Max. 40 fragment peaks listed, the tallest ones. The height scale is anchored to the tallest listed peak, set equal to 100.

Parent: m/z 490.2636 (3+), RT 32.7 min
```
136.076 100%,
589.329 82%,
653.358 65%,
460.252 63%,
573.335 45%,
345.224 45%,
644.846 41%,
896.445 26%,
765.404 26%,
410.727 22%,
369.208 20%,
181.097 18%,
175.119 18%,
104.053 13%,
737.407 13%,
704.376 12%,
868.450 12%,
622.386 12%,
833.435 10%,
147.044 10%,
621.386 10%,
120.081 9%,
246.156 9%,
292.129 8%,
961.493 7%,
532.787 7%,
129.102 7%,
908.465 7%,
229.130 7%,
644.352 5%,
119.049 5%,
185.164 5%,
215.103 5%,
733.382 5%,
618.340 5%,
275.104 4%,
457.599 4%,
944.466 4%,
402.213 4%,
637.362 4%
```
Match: YQLRGFMLDVAR
Reliability: 0.99
Mods: none | Molecular formula: C66H105N19O17S | Precursor error: +2.3 ppm | Intensity explained: 82% | Bonds covered: 11 of 11 | From protein: Beta-hexosaminidase Amuc_2136 (Amuc_2136, B2UPR7) | Position in protein: 232-243 | Species: Akkermansia muciniphila | Residues the ladder does not order: none
Annotation:
```
136.076 100% (imm Y),
589.329 82% (y10++),
653.358 65% (y11++),
460.252 63% (y4),
573.335 45% (y5),
345.224 45% (y3),
644.846 41% (y11-NH3++),
896.445 26% (b7),
765.404 26% (b6),
410.727 22% (?),
369.208 20% (?),
181.097 18% (?),
175.119 18% (y1),
104.053 13% (imm M),
737.407 13% (a6),
704.376 12% (y6),
868.450 12% (a7),
622.386 12% (?),
833.435 10% (y7-H2O),
147.044 10% (?),
621.386 10% (?),
120.081 9% (imm F),
246.156 9% (y2),
292.129 8% (b2),
961.493 7% (?),
532.787 7% (y9++),
129.102 7% (?),
908.465 7% (y8),
229.130 7% (y2-NH3),
644.352 5% (y11-H2O++),
119.049 5% (?),
185.164 5% (?),
215.103 5% (internal-DV),
733.382 5% (?),
618.340 5% (b5),
275.104 4% (b2-NH3),
457.599 4% (?),
944.466 4% (?),
402.213 4% (?),
637.362 4% (?)
```

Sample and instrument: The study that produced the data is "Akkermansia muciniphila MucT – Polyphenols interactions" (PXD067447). The sample comes from Akkermansia muciniphila ATCC BAA-835. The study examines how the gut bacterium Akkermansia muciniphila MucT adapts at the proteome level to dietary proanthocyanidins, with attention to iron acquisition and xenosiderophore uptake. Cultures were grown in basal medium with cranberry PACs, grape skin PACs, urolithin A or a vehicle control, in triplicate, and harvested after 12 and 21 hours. Recorded for this sample: strain: MucT (ATCC BAA-835); material: cells; medium: basal medium; treatment: vehicle control; time: 21 h. enzyme=trypsin. Instrument: Orbitrap Exploris 480, HCD.